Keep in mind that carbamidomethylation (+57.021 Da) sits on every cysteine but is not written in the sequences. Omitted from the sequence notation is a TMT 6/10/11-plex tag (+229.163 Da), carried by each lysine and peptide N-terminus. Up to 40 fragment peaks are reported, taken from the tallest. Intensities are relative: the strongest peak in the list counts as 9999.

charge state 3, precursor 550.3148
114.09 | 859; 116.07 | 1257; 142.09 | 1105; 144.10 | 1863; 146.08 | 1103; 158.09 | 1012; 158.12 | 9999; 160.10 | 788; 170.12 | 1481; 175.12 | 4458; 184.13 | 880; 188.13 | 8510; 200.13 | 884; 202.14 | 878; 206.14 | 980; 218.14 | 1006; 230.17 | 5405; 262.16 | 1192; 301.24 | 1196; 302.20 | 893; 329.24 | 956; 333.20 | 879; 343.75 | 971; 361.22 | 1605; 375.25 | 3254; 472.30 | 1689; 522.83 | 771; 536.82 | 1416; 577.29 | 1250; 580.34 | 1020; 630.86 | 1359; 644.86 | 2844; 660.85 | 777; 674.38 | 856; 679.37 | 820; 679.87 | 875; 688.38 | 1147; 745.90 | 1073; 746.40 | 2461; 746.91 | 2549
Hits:
- VKQEESESVR (0.99)
Modifications: only the fixed ones
Molecular formula: C64[13C]8H123N17[15N]2O24
Intensity explained: 37%
Backbone bonds with an ion: 8 of 9
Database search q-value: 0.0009
Source protein: Platelet-activating factor acetylhydrolase (Pla2g7, Q60963)
Species: Mus musculus
Residues whose order the peaks leave open: Q3-E4
Explained peaks: {"175.12": "y1 +R", "361.22": "y3 +SV", "577.29": "y5 +SE", "660.85": "y9(2+)", "329.24": "b1 +V", "343.75": "b2(2+) +K", "472.30": "b4(2+) +QE", "536.82": "b5(2+) +E", "580.34": "b6(2+) +S", "644.86": "b7(2+) +E", "688.38": "b8(2+) +S", "158.09": "y1-NH3", "679.37": "b8-H2O(2+)", "301.24": "a1", "230.17": "intact tag", "679.87": "b8-H2O(2+) M+1"}

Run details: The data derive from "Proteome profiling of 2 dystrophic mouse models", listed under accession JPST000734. The sample originates from Mus musculus. Conditions of this sample: strain: C57BL/6 background; material: tibialis anterior muscle; health: mixed: healthy and Duchenne muscular dystrophy models; multiplexed genotypes: wild type, mdx, mdx52 (3 mice each); fraction: IEF fraction 72. Proteins were cut into peptides with trypsin. The spectra come from Q Exactive, and fragmentation was by HCD.